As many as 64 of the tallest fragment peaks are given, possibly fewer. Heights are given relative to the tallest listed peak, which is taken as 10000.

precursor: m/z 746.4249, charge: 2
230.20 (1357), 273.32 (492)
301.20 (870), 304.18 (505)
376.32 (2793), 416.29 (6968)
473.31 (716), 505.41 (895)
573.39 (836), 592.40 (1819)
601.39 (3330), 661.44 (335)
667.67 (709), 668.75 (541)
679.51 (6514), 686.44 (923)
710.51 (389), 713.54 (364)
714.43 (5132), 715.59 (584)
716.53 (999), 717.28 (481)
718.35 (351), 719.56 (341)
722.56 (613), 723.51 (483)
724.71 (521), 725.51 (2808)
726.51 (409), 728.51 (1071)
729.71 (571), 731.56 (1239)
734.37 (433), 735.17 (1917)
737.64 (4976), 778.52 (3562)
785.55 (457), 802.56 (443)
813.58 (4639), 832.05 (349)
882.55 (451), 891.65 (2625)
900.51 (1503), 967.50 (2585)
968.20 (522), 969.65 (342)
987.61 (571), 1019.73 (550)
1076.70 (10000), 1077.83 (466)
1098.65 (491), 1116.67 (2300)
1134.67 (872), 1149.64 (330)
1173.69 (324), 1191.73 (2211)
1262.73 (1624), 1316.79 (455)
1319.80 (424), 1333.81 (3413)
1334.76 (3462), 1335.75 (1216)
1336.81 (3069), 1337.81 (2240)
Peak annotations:
| m/z | ion |
|---|---|
| 273.32 | a1 |
| 301.20 | b1 |
| 376.32 | y1 |
| 416.29 | b2 |
| 473.31 | b3 |
| 505.41 | y2 |
| 573.39 | a4 |
| 592.40 | y3 |
| 601.39 | b4 |
| 661.44 | y4-H2O |
| 679.51 | y4 |
| 686.44 | a5 |
| 714.43 | b5 |
| 715.59 | b5 M+1 |
| 737.64 | parent-H2O^2+ |
| 778.52 | y5 |
| 785.55 | a6 |
| 813.58 | b6 |
| 882.55 | b7-H2O |
| 891.65 | y6 |
| 900.51 | b7 |
| 969.65 | b8-H2O |
| 987.61 | b8 |
| 1019.73 | y7 |
| 1076.70 | y8 |
| 1077.83 | y8 M+1 |
| 1098.65 | b9-H2O |
| 1116.67 | b9 |
| 1173.69 | y9-H2O |
| 1191.73 | y9 |
Rank 1: [TMT6plex]-ADGQLVSSEK[TMT6plex]
Estimated confidence: high, 99%
PTMs: a TMT 6/10/11-plex tag on the N-terminus and a TMT 6/10/11-plex tag on K10 | Chemical formula: C58[13C]8H112N14[15N]2O22 | Monoisotopic mass: 1490.8346 Da | Precursor mass error: +0.4 ppm | Matched intensity: 65% | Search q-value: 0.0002 | Protein: Nuclear body protein SP140-like protein (SP140L, Q9H930) | Position in protein: 239-248 | Taxon: Homo sapiens

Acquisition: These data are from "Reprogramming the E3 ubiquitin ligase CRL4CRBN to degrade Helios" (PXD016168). The sample was sourced from Homo sapiens. The sample: run type: fraction series; strain: Jurkat; material: cells; health: T-cell acute lymphoblastic leukemia cell line; time: 4 hours; tmt channels: vehicle (DMSO) x3, ALV1 1 µM, ALV2 1 µM; fraction: 15. Digestion enzyme: trypsin. The spectra come from Orbitrap Fusion Lumos, and fragmentation was by CID. The fragment scans are low resolution (about ±0.5 m/z).